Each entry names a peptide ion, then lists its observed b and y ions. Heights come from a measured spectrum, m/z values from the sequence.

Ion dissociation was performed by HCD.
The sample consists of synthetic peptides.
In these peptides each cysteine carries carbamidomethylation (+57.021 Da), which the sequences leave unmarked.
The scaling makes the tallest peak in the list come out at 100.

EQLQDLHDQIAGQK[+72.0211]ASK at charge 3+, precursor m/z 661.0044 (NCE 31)
147.113 71 y1
234.145 16 y2
253.153 5 y4^2+
258.108 82 b2
305.182 33 y3
317.182 3 y5^2+
345.693 2 y6^2+
371.193 2 b3
381.211 8 y7^2+
490.228 2 b8^2+
499.251 9 b4
505.298 27 y4
554.257 13 b9^2+
614.278 6 b5
627.826 10 y11^2+
633.357 21 y5
646.318 24 b11^2+
684.367 25 y12^2+
690.378 78 y6
741.881 47 y13^2+
761.415 96 y7
805.910 24 y14^2+
862.452 100 y15^2+
864.421 2 b7
874.499 27 y8
917.950 7 b16^2+
1002.558 12 y9
1117.585 29 y10
1254.644 9 y11
1348.649 1 b12
1367.728 4 y12

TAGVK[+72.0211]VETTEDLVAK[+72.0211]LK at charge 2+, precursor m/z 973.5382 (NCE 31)
147.113 61 y1
230.114 100 b3
260.197 6 y2
329.182 64 b4
460.313 39 y3
480.256 1 b9^2+
529.298 58 b5
531.350 29 y4
602.291 2 b11^2+
628.366 8 b6
630.419 17 y5
743.503 9 y6
757.409 14 b7
809.451 11 y13^2+
959.504 13 b9
987.572 11 y8
1088.547 16 b10
1088.620 29 y9
1189.667 28 y10
1203.574 7 b11
1316.658 4 b12
1318.710 90 y11
1417.778 54 y12
1617.895 21 y13

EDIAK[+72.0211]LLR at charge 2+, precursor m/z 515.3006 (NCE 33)
175.119 24 y1
245.077 23 b2
288.203 24 y2
301.205 4 y4^2+
315.161 1 b5^2+
336.724 6 y5^2+
358.161 5 b3
393.266 2 y6^2+
401.287 48 y3
429.198 1 b4
601.403 56 y4
672.440 100 y5
785.524 25 y6
900.551 8 y7

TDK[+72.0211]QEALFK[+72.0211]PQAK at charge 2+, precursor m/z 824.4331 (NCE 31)
147.113 18 y1
217.082 3 b2
218.150 21 y2
346.208 4 y3
417.198 24 b3
443.261 100 y4
503.248 1 b8^2+
545.257 7 b4
643.377 29 y5
674.299 4 b5
716.396 3 y11^2+
745.336 4 b6
790.446 19 y6
858.420 7 b7
903.530 21 y7
974.567 14 y8
1005.489 4 b8
1103.609 17 y9
1205.605 3 b9
1231.668 5 y10
1431.784 1 y11

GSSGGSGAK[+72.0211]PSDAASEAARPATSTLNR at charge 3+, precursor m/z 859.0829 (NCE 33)
145.061 1 b2
175.119 4 y1
346.136 1 b5
433.168 1 b6
561.226 1 b8
579.323 2 y11^2+
687.360 1 y13^2+
722.879 2 y14^2+
758.397 11 y15^2+
761.342 2 b9
815.911 2 y16^2+
858.395 21 b10
858.893 1 b19^2+
859.427 18 y17^2+
907.953 100 y18^2+
1008.011 18 y19^2+
1043.530 8 y20^2+
1072.041 15 y21^2+
1115.557 5 y22^2+
1144.043 3 b25^2+
1144.067 3 y23^2+
1172.578 3 y24^2+

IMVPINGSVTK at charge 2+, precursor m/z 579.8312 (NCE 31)
147.113 17 y1
245.132 100 b2
246.145 18 y5^2+
248.160 3 y2
344.200 6 b3
347.229 5 y3
359.708 1 y7^2+
408.235 36 y8^2+
434.261 4 y4
457.769 8 y9^2+
491.282 5 y5
605.325 17 y6
668.380 1 b6
718.409 10 y7
725.401 1 b7
812.433 1 b8
815.462 92 y8
914.531 23 y9
1045.571 4 y10

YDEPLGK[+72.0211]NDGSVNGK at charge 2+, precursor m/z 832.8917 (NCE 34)
147.113 16 y1
204.134 54 y2
279.098 100 b2
318.177 74 y3
408.140 27 b3
417.246 15 y4
504.278 11 y5
505.193 11 b4
561.299 44 y6
618.277 7 b5
629.325 26 y12^2+
676.326 35 y7
790.369 54 y8
990.485 17 y9
1047.506 76 y10
1160.591 20 y11
1257.643 20 y12

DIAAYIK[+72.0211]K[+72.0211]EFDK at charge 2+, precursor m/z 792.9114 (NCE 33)
147.113 14 y1
229.118 100 b2
262.140 16 y2
300.155 98 b3
371.193 35 b4
409.208 24 y3
469.745 3 y6^2+
526.287 7 y7^2+
534.256 12 b5
538.251 30 y4
607.819 6 y8^2+
647.340 3 b6
738.367 66 y5
938.483 98 y6
1051.567 63 y7
1214.630 72 y8
1285.667 37 y9
1356.705 32 y10